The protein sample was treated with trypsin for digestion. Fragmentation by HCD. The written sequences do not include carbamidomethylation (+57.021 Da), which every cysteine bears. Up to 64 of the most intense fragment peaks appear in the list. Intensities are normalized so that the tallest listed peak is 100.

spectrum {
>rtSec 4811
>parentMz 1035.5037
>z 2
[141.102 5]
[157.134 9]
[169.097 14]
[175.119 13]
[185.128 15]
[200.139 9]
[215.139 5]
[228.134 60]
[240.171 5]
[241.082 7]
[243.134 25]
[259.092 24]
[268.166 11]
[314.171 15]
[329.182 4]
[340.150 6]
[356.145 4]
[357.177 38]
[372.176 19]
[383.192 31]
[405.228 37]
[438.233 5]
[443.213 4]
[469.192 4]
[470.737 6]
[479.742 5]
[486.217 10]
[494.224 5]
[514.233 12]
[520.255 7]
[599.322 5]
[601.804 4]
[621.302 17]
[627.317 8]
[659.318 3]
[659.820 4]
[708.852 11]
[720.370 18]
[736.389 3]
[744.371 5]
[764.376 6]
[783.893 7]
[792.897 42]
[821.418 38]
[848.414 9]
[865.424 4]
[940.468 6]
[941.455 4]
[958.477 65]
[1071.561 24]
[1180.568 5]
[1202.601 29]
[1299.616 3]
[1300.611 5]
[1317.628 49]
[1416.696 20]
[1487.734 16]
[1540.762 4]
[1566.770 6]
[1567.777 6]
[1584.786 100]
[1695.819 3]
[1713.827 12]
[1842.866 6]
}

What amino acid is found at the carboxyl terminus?
R, that is, arginine.

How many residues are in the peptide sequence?
The peptide is 18 residues long.

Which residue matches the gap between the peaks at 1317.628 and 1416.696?
The gap amounts to 99.068; the matching residue is valine (V) at residue mass 99.068.

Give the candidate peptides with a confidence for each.
* [Carbamyl]-ALEEPAVDMLHTVTDMVR: secure

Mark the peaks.
mz,ion
141.102,internal-PA-CO
169.097,internal-PA
175.119,y1
200.139,a2
215.139,internal-LE-CO
228.134,b2
241.082,internal-EE-H2O
243.134,internal-LE
259.092,internal-EE
268.166,internal-PAV
329.182,a3
356.145,internal-EEP
357.177,b3
372.176,internal-LEE
383.192,internal-PAVD
405.228,y3
486.217,b4
514.233,internal-PAVDM
520.255,y4
601.804,y10^2
621.302,y5
627.317,internal-PAVDML
659.318,y11^2
659.820,y11^2+i
708.852,y12^2
720.370,y6
744.371,y13^2
783.893,y14-H2O^2
792.897,y14^2
821.418,y7
848.414,y15-H2O^2
940.468,y8-H2O
941.455,y8-NH3
958.477,y8
1071.561,y9
1202.601,y10
1299.616,y11-H2O
1300.611,y11-NH3
1317.628,y11
1416.696,y12
1487.734,y13
1566.770,y14-H2O
1567.777,y14-H2O+i
1584.786,y14
1695.819,y15-H2O
1713.827,y15
1842.866,y16

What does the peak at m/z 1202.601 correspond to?
That peak, m/z 1202.601, is y10: the last 10 residues (MLHTVTDMVR), charge 1+.